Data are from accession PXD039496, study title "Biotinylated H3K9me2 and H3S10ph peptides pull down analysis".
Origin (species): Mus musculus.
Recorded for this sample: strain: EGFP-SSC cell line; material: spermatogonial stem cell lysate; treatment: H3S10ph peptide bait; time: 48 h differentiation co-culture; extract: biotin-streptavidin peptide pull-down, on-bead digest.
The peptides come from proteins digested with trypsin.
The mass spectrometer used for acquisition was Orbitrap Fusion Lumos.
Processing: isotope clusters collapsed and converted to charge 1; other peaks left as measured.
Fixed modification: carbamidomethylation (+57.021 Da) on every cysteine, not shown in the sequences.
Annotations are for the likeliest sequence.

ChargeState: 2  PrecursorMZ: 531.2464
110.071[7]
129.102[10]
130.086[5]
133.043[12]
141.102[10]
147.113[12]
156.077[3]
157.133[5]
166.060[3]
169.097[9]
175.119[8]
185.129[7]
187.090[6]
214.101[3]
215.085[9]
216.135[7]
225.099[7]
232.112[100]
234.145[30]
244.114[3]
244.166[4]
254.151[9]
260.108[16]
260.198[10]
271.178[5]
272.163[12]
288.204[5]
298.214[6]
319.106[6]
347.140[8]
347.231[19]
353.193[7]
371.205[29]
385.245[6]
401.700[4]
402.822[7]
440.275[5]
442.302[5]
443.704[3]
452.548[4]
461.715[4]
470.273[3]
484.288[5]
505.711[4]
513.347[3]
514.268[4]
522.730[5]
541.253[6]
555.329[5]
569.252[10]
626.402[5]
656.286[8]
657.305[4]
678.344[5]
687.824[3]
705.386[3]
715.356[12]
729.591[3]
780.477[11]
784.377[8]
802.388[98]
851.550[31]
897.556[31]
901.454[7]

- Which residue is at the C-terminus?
  That is lysine (K).

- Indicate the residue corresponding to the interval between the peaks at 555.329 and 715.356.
  Subtraction gives 160.027, which matches the residue mass of cysteine (C) with carbamidomethylation (160.031).

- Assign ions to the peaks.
  y1 +K at 147.113 | y2 +S at 234.145 | y3 +H at 371.205 | y4 +I at 484.288 | y5 +A at 555.329 | y6 +C at 715.356 | y7 +S at 802.388 | y7^2 at 401.700 | y8 +V at 901.454 | b2 +CV at 260.108 | b3 +S at 347.140 | y1-18 at 129.102 | y1-17 at 130.086 | y2-18 at 216.135 | y3-18 at 353.193 | y7-18 at 784.377 | a1 at 133.043 | a2 at 232.112 | precursor-17^2 at 522.730 | int. AI-28 at 157.133 | int. AI at 185.129 | int. HS at 225.099 | int. SCA at 319.106 | imm. H at 110.071

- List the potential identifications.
  CVSCAIHSK
Posterior probability: 99%

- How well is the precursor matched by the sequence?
  Theoretical m/z 531.2470; mass error -1.1 ppm.

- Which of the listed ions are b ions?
  b2 and b3.